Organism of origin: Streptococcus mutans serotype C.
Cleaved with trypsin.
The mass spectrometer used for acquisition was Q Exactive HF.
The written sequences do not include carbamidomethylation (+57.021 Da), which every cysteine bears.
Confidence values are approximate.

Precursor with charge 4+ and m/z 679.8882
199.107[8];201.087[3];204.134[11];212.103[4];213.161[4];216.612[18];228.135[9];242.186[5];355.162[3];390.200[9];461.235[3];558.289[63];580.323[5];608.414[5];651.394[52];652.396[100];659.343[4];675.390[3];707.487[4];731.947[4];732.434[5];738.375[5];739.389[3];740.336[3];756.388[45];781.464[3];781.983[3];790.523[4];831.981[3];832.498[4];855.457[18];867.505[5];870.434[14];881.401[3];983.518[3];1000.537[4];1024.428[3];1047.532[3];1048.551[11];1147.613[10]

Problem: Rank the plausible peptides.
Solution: IKAVEENAPGKLVLVTAINPTPAGEGK, probability 99%

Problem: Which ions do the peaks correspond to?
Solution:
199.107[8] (int(PT));201.087[3] (?);204.134[11] (y2);212.103[4] (int(NP));213.161[4] (int(LV));216.612[18] (?);228.135[9] (int(IN));242.186[5] (b2);355.162[3] (int(PAGE));390.200[9] (y4);461.235[3] (y5);558.289[63] (y6);580.323[5] (?);608.414[5] (int(PGKLVL));651.394[52] (?);652.396[100] (?);659.343[4] (y7);675.390[3] (b13++);707.487[4] (?);731.947[4] (b14++);732.434[5] (?);738.375[5] (y8-H2O);739.389[3] (?);740.336[3] (?);756.388[45] (y8);781.464[3] (b15++);781.983[3] (?);790.523[4] (?);831.981[3] (b16++);832.498[4] (?);855.457[18] (b8);867.505[5] (b17++);870.434[14] (y9);881.401[3] (?);983.518[3] (y10);1000.537[4] (?);1024.428[3] (?);1047.532[3] (?);1048.551[11] (?);1147.613[10] (?)